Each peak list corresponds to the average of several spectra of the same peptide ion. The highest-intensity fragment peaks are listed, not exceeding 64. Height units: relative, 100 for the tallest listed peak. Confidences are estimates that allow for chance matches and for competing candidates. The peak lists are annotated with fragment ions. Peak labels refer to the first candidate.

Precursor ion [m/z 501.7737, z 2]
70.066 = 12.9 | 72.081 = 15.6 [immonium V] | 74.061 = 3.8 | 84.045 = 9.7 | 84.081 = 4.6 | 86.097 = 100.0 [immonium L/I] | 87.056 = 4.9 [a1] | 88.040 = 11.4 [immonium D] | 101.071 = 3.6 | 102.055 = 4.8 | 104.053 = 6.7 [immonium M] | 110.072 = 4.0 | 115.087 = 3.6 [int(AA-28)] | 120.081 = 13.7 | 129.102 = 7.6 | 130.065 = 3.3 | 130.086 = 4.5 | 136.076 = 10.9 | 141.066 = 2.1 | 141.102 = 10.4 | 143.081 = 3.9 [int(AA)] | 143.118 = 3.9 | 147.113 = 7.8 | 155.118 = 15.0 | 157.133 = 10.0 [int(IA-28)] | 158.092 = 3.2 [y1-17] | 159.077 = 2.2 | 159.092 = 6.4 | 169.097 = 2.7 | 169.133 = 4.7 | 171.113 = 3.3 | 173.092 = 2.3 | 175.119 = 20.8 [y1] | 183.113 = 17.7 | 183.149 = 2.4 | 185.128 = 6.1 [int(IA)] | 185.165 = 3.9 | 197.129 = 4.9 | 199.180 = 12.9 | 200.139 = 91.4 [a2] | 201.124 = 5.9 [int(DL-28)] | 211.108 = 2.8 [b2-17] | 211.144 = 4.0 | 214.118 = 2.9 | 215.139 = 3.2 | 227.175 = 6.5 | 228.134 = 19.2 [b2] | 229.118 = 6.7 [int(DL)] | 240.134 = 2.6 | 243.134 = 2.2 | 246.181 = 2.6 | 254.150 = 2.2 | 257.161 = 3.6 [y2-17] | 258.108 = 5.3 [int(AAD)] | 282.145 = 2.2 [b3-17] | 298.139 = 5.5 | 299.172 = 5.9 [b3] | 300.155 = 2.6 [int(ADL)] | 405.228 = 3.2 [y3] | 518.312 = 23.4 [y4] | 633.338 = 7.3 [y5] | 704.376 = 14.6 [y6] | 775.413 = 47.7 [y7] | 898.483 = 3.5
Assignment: NIAADLMVR (99%)
PTMs: none | Formula: C42H75N13O13S | Monoisotopic mass: 1001.5328 Da | Cleavages seen: 6 of 8 | Source protein: Glycerol-3-phosphate acyltransferase (plsB, P0A7A7) | Protein positions: 507-515

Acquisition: Biological source: Escherichia coli. Fragmentation = HCD.